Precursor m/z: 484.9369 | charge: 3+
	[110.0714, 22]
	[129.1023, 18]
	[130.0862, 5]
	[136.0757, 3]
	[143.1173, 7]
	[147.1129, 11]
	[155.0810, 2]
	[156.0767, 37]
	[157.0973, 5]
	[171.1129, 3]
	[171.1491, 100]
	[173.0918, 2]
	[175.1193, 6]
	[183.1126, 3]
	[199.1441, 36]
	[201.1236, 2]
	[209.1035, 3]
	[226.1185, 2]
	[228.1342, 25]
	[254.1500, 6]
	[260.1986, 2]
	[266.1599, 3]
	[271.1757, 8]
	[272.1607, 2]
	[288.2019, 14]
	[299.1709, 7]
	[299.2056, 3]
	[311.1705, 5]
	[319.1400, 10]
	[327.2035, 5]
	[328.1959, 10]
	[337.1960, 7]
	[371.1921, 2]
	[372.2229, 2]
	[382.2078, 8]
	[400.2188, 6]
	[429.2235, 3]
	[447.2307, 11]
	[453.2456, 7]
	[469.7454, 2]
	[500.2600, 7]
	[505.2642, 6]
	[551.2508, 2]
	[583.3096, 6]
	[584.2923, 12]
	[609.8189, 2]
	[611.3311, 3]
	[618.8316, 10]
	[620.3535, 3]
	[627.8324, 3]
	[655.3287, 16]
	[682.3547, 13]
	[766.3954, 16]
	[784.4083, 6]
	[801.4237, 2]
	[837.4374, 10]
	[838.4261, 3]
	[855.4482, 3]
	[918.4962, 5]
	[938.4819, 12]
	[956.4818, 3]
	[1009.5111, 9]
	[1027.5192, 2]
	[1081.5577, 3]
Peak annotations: -
Hits: no confident match
Measured neutral mass: 1451.789 Da

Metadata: Digestion of the proteins employed trypsin. The spectra were recorded on Q Exactive Plus.